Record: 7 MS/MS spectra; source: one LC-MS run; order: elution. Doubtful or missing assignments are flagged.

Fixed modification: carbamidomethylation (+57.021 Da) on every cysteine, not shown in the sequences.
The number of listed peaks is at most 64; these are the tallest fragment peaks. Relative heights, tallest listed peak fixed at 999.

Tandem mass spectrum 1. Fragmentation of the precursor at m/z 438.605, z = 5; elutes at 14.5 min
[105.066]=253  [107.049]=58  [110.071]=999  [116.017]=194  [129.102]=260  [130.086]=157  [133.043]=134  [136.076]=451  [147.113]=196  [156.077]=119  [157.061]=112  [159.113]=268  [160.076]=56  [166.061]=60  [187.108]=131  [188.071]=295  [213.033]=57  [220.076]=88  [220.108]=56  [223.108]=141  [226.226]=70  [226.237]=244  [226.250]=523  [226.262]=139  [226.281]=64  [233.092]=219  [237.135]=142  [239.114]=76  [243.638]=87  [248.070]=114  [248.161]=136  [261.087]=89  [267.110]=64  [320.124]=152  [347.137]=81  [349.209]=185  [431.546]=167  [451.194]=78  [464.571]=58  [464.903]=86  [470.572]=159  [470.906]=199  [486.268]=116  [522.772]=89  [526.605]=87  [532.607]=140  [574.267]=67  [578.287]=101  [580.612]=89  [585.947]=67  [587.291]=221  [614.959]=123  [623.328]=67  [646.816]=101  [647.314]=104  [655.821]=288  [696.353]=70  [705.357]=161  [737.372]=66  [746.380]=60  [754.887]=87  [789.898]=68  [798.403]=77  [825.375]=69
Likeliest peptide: NS(-h2o)YSCSVVHEGLHNHHTTK
Reliability: favoured, 65%
Other candidates: NSYS(-h2o)CSVVHEGLHNHHTTK [outside chance, 20%]
Same sequence; the site is what is uncertain.
Interpreted peaks for the first candidate: 110.071 -> imm H | 129.102 -> y1-H2O | 130.086 -> y1-NH3 | 133.043 -> imm C(cam) | 136.076 -> imm Y | 147.113 -> y1 | 156.077 -> a2 | 159.113 -> SV-CO internal | 166.061 -> b2-H2O | 187.108 -> SV internal | 220.076 -> SC-CO internal | 233.092 -> S(-h2o)Y internal | 237.135 -> VH internal | 239.114 -> HT internal | 243.638 -> y4++ | 248.070 -> SC internal | 248.161 -> y2 | 267.110 -> HE internal | 320.124 -> S(-h2o)YS internal | 347.137 -> b3 | 349.209 -> y3 | 470.572 -> y12+++ | 470.906 -> y12+++ iso1 | 486.268 -> y4 | 522.772 -> y9++ | 532.607 -> y14+++ | 578.287 -> y10-H2O++ | 585.947 -> y15+++ | 587.291 -> y10++ | 614.959 -> y16+++ | 623.328 -> y5 | 646.816 -> y11-H2O++ | 647.314 -> y11-NH3++ | 655.821 -> y11++ | 696.353 -> y12-H2O++ | 705.357 -> y12++ | 737.372 -> y6 | 746.380 -> y13-NH3++ | 754.887 -> y13++ | 789.898 -> y14-NH3++ | 798.403 -> y14++

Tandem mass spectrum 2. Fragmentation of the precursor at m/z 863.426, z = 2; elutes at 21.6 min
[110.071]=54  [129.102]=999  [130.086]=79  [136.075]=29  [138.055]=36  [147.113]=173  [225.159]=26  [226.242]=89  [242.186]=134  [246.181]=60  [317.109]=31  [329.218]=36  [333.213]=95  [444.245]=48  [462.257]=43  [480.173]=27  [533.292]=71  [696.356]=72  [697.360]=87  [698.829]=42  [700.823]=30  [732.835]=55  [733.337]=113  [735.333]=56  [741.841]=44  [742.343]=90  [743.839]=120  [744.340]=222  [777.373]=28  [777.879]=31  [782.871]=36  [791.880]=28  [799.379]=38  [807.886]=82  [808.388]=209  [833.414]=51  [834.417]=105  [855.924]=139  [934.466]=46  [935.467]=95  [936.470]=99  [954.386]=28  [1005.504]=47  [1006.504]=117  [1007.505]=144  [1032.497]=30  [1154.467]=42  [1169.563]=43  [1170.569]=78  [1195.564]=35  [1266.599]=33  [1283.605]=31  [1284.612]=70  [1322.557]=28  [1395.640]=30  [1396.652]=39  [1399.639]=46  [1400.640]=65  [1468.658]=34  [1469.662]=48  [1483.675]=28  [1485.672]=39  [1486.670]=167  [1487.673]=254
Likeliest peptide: LKSNNYATHYAESVK selected as M+1
Reliability: favoured, 75%
Interpreted peaks: 110.071 -> imm H | 129.102 -> y1-H2O | 130.086 -> y1-NH3 | 136.075 -> imm Y | 147.113 -> y1 | 225.159 -> b2-NH3 | 242.186 -> b2 | 246.181 -> y2 | 329.218 -> b3 | 333.213 -> y3 | 444.245 -> y4-H2O | 462.257 -> y4 | 533.292 -> y5 | 696.356 -> y6 | 697.360 -> y6 iso1 | 698.829 -> y12++ | 733.337 -> y13-H2O++ | 742.343 -> y13++ | 833.414 -> y7 | 834.417 -> y7 iso1 | 934.466 -> y8 | 935.467 -> y8 iso1 | 936.470 -> y8 iso2 | 1005.504 -> y9 | 1006.504 -> y9 iso1 | 1007.505 -> y9 iso2 | 1396.652 -> y12 | 1483.675 -> y13

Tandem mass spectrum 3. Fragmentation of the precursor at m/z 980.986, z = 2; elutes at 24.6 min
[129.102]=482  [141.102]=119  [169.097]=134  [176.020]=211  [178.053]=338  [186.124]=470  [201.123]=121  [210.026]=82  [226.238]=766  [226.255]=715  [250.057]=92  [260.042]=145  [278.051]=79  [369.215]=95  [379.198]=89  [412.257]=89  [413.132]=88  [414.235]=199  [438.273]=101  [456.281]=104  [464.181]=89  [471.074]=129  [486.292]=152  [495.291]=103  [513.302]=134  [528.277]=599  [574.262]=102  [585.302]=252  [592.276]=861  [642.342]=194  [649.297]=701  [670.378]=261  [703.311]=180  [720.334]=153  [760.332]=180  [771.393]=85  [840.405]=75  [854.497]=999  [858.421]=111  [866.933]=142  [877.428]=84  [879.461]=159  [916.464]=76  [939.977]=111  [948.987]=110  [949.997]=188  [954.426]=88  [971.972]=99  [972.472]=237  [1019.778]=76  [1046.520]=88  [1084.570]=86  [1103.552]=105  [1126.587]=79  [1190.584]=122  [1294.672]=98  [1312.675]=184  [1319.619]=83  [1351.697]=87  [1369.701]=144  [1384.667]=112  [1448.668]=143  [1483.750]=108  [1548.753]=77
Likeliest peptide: unidentified

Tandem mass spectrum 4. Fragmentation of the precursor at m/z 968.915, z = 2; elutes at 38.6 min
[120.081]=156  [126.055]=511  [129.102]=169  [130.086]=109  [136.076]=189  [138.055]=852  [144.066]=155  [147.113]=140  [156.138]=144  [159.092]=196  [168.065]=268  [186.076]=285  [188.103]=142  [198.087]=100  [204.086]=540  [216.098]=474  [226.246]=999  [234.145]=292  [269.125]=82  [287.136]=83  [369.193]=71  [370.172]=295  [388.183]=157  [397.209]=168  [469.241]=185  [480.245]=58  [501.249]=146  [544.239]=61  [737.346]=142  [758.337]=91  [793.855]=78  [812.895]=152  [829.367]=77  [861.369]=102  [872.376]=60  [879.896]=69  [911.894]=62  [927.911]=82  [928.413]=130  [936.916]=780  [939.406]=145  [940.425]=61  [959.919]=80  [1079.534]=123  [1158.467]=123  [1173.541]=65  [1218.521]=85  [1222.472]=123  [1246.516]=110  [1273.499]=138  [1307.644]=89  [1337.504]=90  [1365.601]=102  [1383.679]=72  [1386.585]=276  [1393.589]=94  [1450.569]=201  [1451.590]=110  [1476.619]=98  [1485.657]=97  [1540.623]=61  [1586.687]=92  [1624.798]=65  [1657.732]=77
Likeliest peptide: NTATVLDSDGSYFM(ox)YSK with a sodium ion in place of a proton (+21.982 Da); the site is not settled
Reliability: probable, 90%
Interpreted peaks: 120.081 -> imm F | 129.102 -> y1-H2O | 130.086 -> y1-NH3 | 136.076 -> imm Y | 147.113 -> y1 | 188.103 -> a2 | 198.087 -> b2-H2O | 216.098 -> b2 | 234.145 -> y2 | 269.125 -> b3-H2O | 287.136 -> b3 | 370.172 -> b4-H2O | 388.183 -> b4 | 397.209 -> y3 | 469.241 -> b5-H2O | 480.245 -> y4-CH4SO | 544.239 -> y4 | 737.346 -> b7 | 829.367 -> y15-CH4SO++ | 861.369 -> y15++ | 879.896 -> y16-CH4SO++ | 911.894 -> y16++ | 936.916 -> p-CH4SO++ | 939.406 -> b9 | 959.919 -> p-H2O++ | 1218.521 -> a12 | 1246.516 -> b12 | 1273.499 -> y11-CH4SO | 1337.504 -> y11 | 1365.601 -> a13 | 1386.585 -> y12-CH4SO | 1393.589 -> b13 | 1450.569 -> y12 | 1476.619 -> b14-CH4SO | 1485.657 -> y13-CH4SO | 1540.623 -> b14 | 1657.732 -> y15-CH4SO

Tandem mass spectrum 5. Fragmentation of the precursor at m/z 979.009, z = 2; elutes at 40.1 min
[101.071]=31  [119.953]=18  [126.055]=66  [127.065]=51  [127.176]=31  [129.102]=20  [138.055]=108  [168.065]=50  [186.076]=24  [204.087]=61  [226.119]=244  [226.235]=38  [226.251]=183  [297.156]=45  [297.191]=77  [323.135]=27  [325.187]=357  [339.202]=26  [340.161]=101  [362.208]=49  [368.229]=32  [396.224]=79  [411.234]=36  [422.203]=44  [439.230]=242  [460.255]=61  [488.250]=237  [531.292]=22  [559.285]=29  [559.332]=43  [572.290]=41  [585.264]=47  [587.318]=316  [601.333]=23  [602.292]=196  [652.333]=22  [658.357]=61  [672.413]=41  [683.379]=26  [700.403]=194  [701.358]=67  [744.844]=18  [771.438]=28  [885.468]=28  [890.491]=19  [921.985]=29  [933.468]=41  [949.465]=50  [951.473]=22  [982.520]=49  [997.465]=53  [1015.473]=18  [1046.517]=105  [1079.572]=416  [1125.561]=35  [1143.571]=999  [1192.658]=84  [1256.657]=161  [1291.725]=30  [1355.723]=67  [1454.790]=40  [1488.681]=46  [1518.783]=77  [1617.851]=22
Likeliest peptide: (carb)-APQVYVLPPPAEEM(ox)TKK
Reliability: probable, 85%
Interpreted peaks: 101.071 -> imm Q | 129.102 -> y1-H2O | 323.135 -> b3-NH3 | 325.187 -> PQV internal | 340.161 -> b3 | 362.208 -> VYV internal | 411.234 -> a4 | 422.203 -> b4-NH3 | 439.230 -> b4 | 488.250 -> PQVY internal | 572.290 -> y10++ | 585.264 -> b5-NH3 | 587.318 -> PQVYV internal | 602.292 -> b5 | 652.333 -> y5 | 700.403 -> PQVYVL internal | 701.358 -> b6 | 885.468 -> y8-CH4SO | 921.985 -> y16++ | 949.465 -> y8 | 982.520 -> y9-CH4SO | 1046.517 -> y9 | 1079.572 -> y10-CH4SO | 1125.561 -> y10-H2O | 1143.571 -> y10 | 1192.658 -> y11-CH4SO | 1256.657 -> y11 | 1291.725 -> y12-CH4SO | 1355.723 -> y12 | 1454.790 -> y13-CH4SO | 1518.783 -> y13 | 1617.851 -> y14

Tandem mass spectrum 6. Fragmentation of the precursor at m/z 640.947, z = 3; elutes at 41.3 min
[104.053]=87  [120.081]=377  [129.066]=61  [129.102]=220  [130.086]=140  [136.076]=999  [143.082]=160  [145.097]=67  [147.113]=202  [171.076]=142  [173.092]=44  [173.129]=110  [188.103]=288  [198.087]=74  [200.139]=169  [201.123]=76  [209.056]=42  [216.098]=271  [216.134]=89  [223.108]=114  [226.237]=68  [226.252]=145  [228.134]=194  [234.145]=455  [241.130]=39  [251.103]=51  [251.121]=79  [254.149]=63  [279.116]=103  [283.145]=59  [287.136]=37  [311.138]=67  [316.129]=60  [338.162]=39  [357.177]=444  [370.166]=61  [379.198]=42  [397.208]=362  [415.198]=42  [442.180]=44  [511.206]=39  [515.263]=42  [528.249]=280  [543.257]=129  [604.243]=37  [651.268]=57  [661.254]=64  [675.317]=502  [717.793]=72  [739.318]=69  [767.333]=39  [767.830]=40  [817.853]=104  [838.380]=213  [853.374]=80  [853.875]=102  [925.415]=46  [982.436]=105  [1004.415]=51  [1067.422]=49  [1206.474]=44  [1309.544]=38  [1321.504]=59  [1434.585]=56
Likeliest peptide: NTATVLDSDGSYFMYSK plus a sodium ion in place of a proton (+21.982 Da), site not determined
Reliability: probable, 90%
Interpreted peaks: 104.053 -> imm M | 120.081 -> imm F | 129.102 -> y1-H2O | 130.086 -> y1-NH3 | 136.076 -> imm Y | 145.097 -> TA-CO internal | 147.113 -> y1 | 173.092 -> TA internal | 173.129 -> TV-CO internal | 188.103 -> a2 | 198.087 -> b2-H2O | 201.123 -> TV internal | 216.098 -> b2 | 216.134 -> y2-H2O | 223.108 -> SY-CO internal | 234.145 -> y2 | 251.103 -> SY internal | 251.121 -> FM-CO internal | 279.116 -> FM internal | 283.145 -> YF-CO internal | 287.136 -> b3 | 311.138 -> YF internal | 338.162 -> y5++ | 379.198 -> y3-H2O | 397.208 -> y3 | 442.180 -> YFM internal | 528.249 -> y4 | 661.254 -> y11++ | 675.317 -> y5 | 717.793 -> y12++ | 767.333 -> y13++ | 767.830 -> y13++ iso1 | 817.853 -> y14++ | 838.380 -> y6 | 853.374 -> y15++ | 853.875 -> y15++ iso1 | 925.415 -> y7 | 982.436 -> y8 | 1206.474 -> y10 | 1321.504 -> y11 | 1434.585 -> y12

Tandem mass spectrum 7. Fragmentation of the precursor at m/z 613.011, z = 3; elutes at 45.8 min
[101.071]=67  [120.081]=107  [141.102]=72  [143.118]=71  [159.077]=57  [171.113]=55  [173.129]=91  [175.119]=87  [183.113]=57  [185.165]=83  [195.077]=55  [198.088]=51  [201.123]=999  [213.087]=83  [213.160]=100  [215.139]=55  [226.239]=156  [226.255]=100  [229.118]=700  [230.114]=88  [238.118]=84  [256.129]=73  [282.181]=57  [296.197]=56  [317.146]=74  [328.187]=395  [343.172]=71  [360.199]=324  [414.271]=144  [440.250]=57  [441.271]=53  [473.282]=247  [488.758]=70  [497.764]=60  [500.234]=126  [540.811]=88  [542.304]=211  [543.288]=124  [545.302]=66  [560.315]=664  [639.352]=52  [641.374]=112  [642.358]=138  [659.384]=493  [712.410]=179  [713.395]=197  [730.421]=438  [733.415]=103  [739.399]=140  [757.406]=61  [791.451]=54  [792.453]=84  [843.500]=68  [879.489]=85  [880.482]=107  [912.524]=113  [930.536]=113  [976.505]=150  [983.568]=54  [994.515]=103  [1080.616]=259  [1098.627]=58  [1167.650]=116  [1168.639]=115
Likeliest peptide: DIVLTQSPAS(-h2o)LAVSLGQR
Reliability: probable, 85%
Interpreted peaks: 101.071 -> imm Q | 143.118 -> AV-CO internal | 171.113 -> AV internal | 175.119 -> y1 | 183.113 -> S(-h2o)L internal | 185.165 -> IV-CO internal | 201.123 -> a2 | 213.160 -> IV internal | 215.139 -> LT internal | 229.118 -> b2 | 230.114 -> TQ internal | 238.118 -> PAS(-h2o) internal | 256.129 -> SPA internal | 317.146 -> TQS internal | 328.187 -> b3 | 343.172 -> y3-NH3 | 360.199 -> y3 | 441.271 -> b4 | 473.282 -> y4 | 540.811 -> y11++ | 542.304 -> y5-H2O | 543.288 -> y5-NH3 | 560.315 -> y5 | 639.352 -> y13-H2O++ | 641.374 -> y6-H2O | 642.358 -> y6-NH3 | 659.384 -> y6 | 712.410 -> y7-H2O | 713.395 -> y7-NH3 | 730.421 -> y7 | 739.399 -> b7-H2O | 757.406 -> b7 | 843.500 -> y8 | 912.524 -> y9 | 976.505 -> b10-H2O | 983.568 -> y10 | 994.515 -> b10 | 1080.616 -> y11 | 1167.650 -> y12

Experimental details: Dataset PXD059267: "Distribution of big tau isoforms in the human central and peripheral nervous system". In terms of species, the sample is from Homo sapiens. The study maps the distribution of big tau, a longer tau isoform containing exon 4a-long of MAPT, across human central and peripheral nervous tissues by mass spectrometry. These runs analyse tryptic digests of human spinal cord, sciatic nerve and brain tissue to confirm the big tau sequence. Digestion of the proteins employed trypsin. The spectra come from Orbitrap Exploris 480, and fragmentation was by HCD.